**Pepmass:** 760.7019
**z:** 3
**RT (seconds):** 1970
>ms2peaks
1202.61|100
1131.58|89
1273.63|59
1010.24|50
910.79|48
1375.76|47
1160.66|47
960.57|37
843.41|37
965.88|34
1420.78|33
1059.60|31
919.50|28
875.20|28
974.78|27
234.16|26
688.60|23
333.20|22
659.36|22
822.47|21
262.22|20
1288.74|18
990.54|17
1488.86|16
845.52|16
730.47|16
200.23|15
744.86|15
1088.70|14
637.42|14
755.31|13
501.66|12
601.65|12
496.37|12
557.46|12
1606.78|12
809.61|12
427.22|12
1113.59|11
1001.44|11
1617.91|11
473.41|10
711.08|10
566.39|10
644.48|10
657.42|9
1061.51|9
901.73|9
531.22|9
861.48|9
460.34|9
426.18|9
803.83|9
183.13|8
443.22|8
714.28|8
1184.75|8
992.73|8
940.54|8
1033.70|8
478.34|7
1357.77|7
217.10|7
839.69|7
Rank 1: NFAQAMELSQTVDDEQGLKR
ID confidence: very high, 99%
Calculated mass: 2279.0852 Da
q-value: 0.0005
Neutral mass: 2279.084 Da
Residues the ladder does not order: N1-F2, E15-Q16, G17-R20
Annotation: 1010.24 -> y18 2+, 910.79 -> y16 2+, 1375.76 -> y12, 1160.66 -> y10, 960.57 -> y8, 1059.60 -> y9, 875.20 -> y15 2+, 974.78 -> y17 2+, 234.16 -> a2, 688.60 -> y12 2+, 333.20 -> b3, 262.22 -> b2, 1288.74 -> y11, 1488.86 -> y13, 845.52 -> y7, 730.47 -> y6, 744.86 -> y13 2+, 809.61 -> y14 2+, 1617.91 -> y14, 473.41 -> y4, 901.73 -> y16-H2O 2+, 443.22 -> b4-H2O, 1357.77 -> y12-H2O

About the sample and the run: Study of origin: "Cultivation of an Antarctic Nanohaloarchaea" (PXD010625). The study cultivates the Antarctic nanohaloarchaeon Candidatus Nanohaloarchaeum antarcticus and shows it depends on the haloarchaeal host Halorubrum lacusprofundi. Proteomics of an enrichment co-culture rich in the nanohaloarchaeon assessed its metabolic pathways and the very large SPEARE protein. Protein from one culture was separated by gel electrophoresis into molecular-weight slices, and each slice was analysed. Sample conditions: run type: fraction series; organism: Candidatus Nanohaloarchaeum antarcticus with Halorubrum lacusprofundi (enrichment co-culture); material: cells (whole cell protein extract); extract: SDS-PAGE gel slice, in-gel trypsin digest; fraction: gel slice 175-315 kDa. Digestion was done with trypsin. Spectra were acquired on Orbitrap Fusion Lumos. Fragment tolerance: 0.5 m/z.